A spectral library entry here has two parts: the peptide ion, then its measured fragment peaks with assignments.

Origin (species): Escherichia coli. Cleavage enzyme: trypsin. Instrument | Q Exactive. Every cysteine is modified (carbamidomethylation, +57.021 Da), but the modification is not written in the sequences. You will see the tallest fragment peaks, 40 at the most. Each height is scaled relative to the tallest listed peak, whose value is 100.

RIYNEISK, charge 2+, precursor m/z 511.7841
72.082	2.4
84.045	3.7 = E-H2O immonium
84.081	35.1 = K-NH3 immonium
86.097	100.0 = L/I immonium
101.108	4.8 = K immonium
102.055	14.7 = E immonium
110.071	12.6
112.087	2.3 = R-NH3 immonium
129.102	41.5 = y1-H2O
130.086	18.2 = y1-NH3
131.082	2.7
143.117	4.4
147.113	28.1 = y1
157.108	2.6
159.076	2.9
171.113	2.5
175.119	4.7
186.123	2.3
195.087	4.0
198.123	2.6
204.134	6.4
216.134	12.3 = y2-H2O
226.154	2.0
234.144	39.0 = y2
254.150	2.1
270.191	2.8 = b2
341.192	5.0
347.228	3.5 = y3
433.258	3.0 = b3
547.299	9.4 = b4
648.345	7.6 = a5
659.315	2.2 = b5-NH3
676.341	39.4 = b5
749.369	2.1
750.369	5.4
761.431	5.4 = a6
789.424	13.1 = b6
848.463	2.6 = a7
876.454	6.2 = b7
894.469	2.4
Confidence in the match: 99%